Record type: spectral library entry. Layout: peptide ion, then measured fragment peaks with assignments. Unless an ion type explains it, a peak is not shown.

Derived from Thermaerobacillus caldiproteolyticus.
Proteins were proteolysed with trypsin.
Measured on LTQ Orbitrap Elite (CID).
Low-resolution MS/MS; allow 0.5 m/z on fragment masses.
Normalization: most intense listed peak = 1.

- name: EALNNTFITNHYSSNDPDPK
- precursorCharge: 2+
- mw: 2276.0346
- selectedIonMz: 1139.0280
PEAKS
456.15:0.53 [y4]
754.41:0.19 [y7-H2O]
755.45:0.08 [y7-H2O+i]
772.37:0.18 [y7 or b7-H2O]
841.49:0.11 [y8-H2O]
859.20:0.26 [y8]
886.66:0.14 [b8-NH3]
903.71:0.07 [b8]
982.66:0.13 [y17²⁺]
1017.67:0.59 [b18²⁺]
1022.62:0.21 [y9]
1029.96:0.08 [y18-H2O²⁺]
1039.24:0.11 [y18²⁺]
1090.62:0.07 [a10]
1159.73:0.12 [y10]
1238.73:0.08 [b11-NH3]
1255.73:0.13 [b11]
1273.63:0.18 [y11]
1274.60:0.13 [y11+i]
1357.66:0.08 [y12-NH3]
1358.74:0.07 [y12-NH3+i]
1374.60:0.33 [y12]
1375.74:0.27 [y12+i]
1401.67:0.07 [b12-NH3]
1418.85:0.17 [b12]
1487.71:0.34 [y13]
1634.89:0.11 [y14]
1635.81:0.12 [y14+i]
1803.83:0.35 [b16-H2O]
1805.01:0.37 [b16-H2O+i]
1821.98:1.00 [b16]
1822.90:0.93 [b16+i]
Conf.: 99%

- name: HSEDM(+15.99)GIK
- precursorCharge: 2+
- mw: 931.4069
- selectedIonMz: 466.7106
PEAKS
147.21:0.02 [y1]
225.05:0.05 [b2]
446.25:0.02 [y4-H2O]
451.14:0.10 [b4-H2O]
457.79:1.00 [precursor-H2O²⁺]
673.33:0.05 [b6]
674.40:0.02 [b6+i]
708.52:0.08 [y6]
709.51:0.03 [y6+i]
768.46:0.02 [b7-H2O]
786.26:0.08 [b7]
787.34:0.03 [b7+i]
795.38:0.18 [y7]
796.38:0.07 [y7+i]
Conf.: 99%

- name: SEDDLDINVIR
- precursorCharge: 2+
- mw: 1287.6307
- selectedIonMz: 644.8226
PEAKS
199.05:0.07 [b2-H2O]
217.01:0.16 [b2]
288.15:0.23 [y2]
332.07:0.11 [b3]
387.27:0.21 [y3]
429.12:0.09 [b4-H2O]
447.29:0.15 [b4]
501.31:0.84 [y4]
502.29:0.21 [y4+i]
542.21:0.18 [b5-H2O]
543.34:0.05 [b5-H2O+i]
560.22:0.30 [b5]
614.38:0.49 [y5]
615.38:0.08 [y5+i]
635.85:0.26 [precursor-H2O²⁺]
657.27:0.11 [b6-H2O]
675.24:0.26 [b6]
729.45:1.00 [y6]
730.63:0.27 [y6+i]
770.28:0.10 [b7-H2O]
788.35:0.32 [b7]
789.33:0.08 [b7+i]
842.58:0.26 [y7]
843.56:0.10 [y7+i]
957.59:0.16 [y8]
958.71:0.08 [y8+i]
984.39:0.06 [b9-NH3]
1001.43:0.19 [b9]
1002.42:0.07 [b9+i]
1072.58:0.54 [y9]
1073.57:0.25 [y9+i]
Conf.: 99%

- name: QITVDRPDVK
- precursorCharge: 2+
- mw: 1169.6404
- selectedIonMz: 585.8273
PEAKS
228.03:0.10 [y2-H2O]
242.18:0.03 [b2]
246.07:0.25 [y2]
440.22:0.07 [y4-H2O]
540.24:0.03 [b5-NH3]
557.27:0.08 [b5]
577.21:1.00 [precursor-H2O²⁺]
614.30:0.10 [y5]
729.36:0.04 [y6]
907.46:0.05 [b8-H2O]
908.40:0.22 [b8-NH3]
909.36:0.09 [b8-NH3+i]
925.43:0.21 [b8]
926.58:0.07 [b8+i]
929.45:0.14 [y8]
930.51:0.04 [y8+i]
Conf.: 99%

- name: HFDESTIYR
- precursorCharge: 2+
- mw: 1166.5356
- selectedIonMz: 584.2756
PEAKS
175.14:0.04 [y1]
257.07:0.18 [a2]
285.07:0.35 [b2]
338.11:0.05 [y2]
382.09:0.12 [b3-H2O]
400.16:0.07 [b3]
451.22:0.04 [y3]
552.30:0.08 [y4]
575.05:0.80 [precursor-H2O²⁺]
639.32:0.16 [y5]
640.41:0.08 [y5+i]
768.39:0.18 [y6]
769.52:0.10 [y6+i]
883.44:1.00 [y7]
884.42:0.49 [y7+i]
1030.54:0.57 [y8]
1031.51:0.27 [y8+i]
Conf.: 99%

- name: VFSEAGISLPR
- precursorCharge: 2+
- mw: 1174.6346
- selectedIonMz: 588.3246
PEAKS
219.08:0.16 [a2]
247.15:0.17 [b2]
272.16:0.37 [y2]
334.20:0.06 [b3]
368.24:0.03 [y3-NH3]
385.22:0.32 [y3]
386.16:0.07 [y3+i]
445.24:0.09 [b4-H2O]
446.38:0.03 [b4-H2O+i]
456.36:0.15 [y9-H2O²⁺]
463.20:0.06 [b4]
465.31:0.05 [y9²⁺]
472.27:0.74 [y4]
473.28:0.15 [y4+i]
516.19:0.12 [b5-H2O]
534.32:0.24 [b5]
539.15:0.12 [y10²⁺]
567.33:0.04 [y5-H2O]
573.26:0.04 [b6-H2O]
579.55:1.00 [precursor-H2O²⁺]
642.42:0.59 [y6]
643.47:0.17 [y6+i]
676.38:0.04 [a7]
686.33:0.15 [b7-H2O]
687.38:0.05 [b7-H2O+i]
704.40:0.37 [b7]
705.35:0.09 [b7+i]
713.48:0.35 [y7]
714.60:0.10 [y7+i]
773.39:0.15 [b8-H2O]
774.53:0.06 [b8-H2O+i]
791.32:0.16 [b8]
792.43:0.05 [b8+i]
842.49:0.12 [y8]
843.65:0.04 [y8+i]
886.48:0.18 [b9-H2O]
887.57:0.04 [b9-H2O+i]
904.57:0.13 [b9]
905.62:0.06 [b9+i]
929.52:0.77 [y9]
930.56:0.27 [y9+i]
Conf.: 99%